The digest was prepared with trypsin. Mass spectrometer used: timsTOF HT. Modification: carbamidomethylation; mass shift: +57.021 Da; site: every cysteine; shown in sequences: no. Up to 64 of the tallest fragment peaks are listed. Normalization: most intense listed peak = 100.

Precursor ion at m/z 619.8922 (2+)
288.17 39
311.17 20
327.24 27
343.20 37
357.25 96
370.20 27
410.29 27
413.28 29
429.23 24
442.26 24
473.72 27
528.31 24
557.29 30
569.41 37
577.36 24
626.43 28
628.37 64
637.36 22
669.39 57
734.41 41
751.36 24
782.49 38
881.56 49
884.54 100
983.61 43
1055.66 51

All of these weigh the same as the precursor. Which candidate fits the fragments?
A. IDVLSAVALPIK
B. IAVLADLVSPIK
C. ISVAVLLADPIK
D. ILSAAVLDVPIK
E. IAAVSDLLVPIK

E (IAAVSDLLVPIK). The b and y ion matches total 2 for A, 1 for B, 1 for C, 1 for D and 6 for E.

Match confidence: 99%
Annotated peaks: y3+ (357.25), internal SDLL (429.23), b5+ (442.26), b6+ (557.29), y5+ (569.41), y8+ (884.54), y9+ (983.61)